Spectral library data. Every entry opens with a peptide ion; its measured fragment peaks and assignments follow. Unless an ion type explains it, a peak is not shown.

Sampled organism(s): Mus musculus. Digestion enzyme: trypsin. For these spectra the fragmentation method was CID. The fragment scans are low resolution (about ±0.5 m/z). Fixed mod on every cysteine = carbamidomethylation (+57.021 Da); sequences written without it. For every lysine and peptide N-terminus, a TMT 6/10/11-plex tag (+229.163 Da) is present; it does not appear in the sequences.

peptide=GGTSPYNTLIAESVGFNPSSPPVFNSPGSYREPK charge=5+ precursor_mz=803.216
-----
376.21 7% y1
602.29 100% y3
652.97 31% b11(2+)
682.57 7% y10(2+)
692.72 44% y17(3+)
717.54 18% b12(2+)
730.79 37% y18(3+)
755.95 8% y11(2+)
760.87 16% b13(2+)
831.87 36% y21(3+)
854.00 8% y13(2+)
860.80 17% y22(3+)
912.71 13% b16(2+)
1038.54 16% y17(2+)
-----
Probability correct: 0.99

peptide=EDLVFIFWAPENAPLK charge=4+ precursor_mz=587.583
-----
293.84 54% y3(2+) or b3(2+)
329.28 3% y4(2+)
376.20 26% y1
377.22 5% y1 iso1
417.31 8% b5(2+)
473.90 64% b2
489.26 9% y2
499.45 78% y7(2+)
534.97 63% y8(2+)
547.45 80% b7(2+)
568.29 2% y3-18
618.72 3% y9-18(2+)
628.00 100% y9(2+)
640.51 46% b8(2+)
675.98 69% b9(2+)
686.24 11% b4
687.26 2% b4 iso1
701.51 53% y10(2+)
757.67 4% y11(2+)
831.51 3% y12(2+)
833.23 17% b5
834.29 5% b5 iso1
845.96 3% b12(2+)
881.63 77% b13(2+)
946.32 17% b6
947.47 9% b6 iso1
1093.34 7% b7
1094.39 4% b7 iso1
-----
Probability correct: 0.99

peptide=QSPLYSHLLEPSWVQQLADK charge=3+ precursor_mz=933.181
-----
376.25 15% y1
491.20 6% y2
521.97 22% b7(2+)
562.26 15% y3
578.46 35% b8(2+)
634.98 29% b9(2+)
675.18 6% y4
699.45 100% b10(2+)
700.96 28% y10(2+)
747.77 6% b11(2+)
803.26 8% y5
818.19 7% b5
875.45 13% b13-18(2+)
905.34 8% b6
906.32 6% b6 iso1
981.42 7% y15-18(2+)
998.51 10% b15(2+)
1062.56 20% b16(2+)
1118.64 21% b17(2+)
1154.24 7% b18(2+)
1177.03 5% y18(2+)
1211.87 14% b19(2+) or y19-18(2+)
1397.55 11% b10
1398.53 11% b10 iso1
1400.41 28% y10
1529.58 6% y11
-----
Probability correct: 0.99

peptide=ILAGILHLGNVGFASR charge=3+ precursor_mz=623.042
-----
460.45 9% y9(2+)
474.33 100% b7(2+)
480.19 2% y4
529.35 34% y10(2+)
530.90 57% b8(2+)
537.20 20% y5
538.28 3% y5 iso1
559.24 17% b9(2+)
584.31 6% b4
585.73 8% y11(2+)
616.30 8% b10(2+)
617.19 40% parent-18(3+)
636.18 5% y6
665.89 27% b11(2+)
694.45 6% b12(2+)
697.25 23% b5
698.27 4% b5 iso1
750.24 8% y7
751.27 3% y7 iso1
762.91 3% y15(2+)
767.89 5% b13(2+)
803.46 3% b14(2+)
807.32 73% y8
808.35 12% y8 iso1
810.36 53% b6
811.39 11% b6 iso1
847.10 4% b15(2+)
920.30 38% y9
921.35 9% y9 iso1
1057.39 6% y10
1058.38 3% y10 iso1
-----
Probability correct: 0.99

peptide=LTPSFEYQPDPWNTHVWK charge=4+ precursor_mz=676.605
-----
503.79 27% y10(3+)
534.39 31% b7(2+)
598.55 10% b8(2+)
648.91 6% y8(2+)
755.03 100% y10(2+)
900.50 3% y12(2+)
904.29 19% b6
905.33 8% b6 iso1
-----
Probability correct: 0.99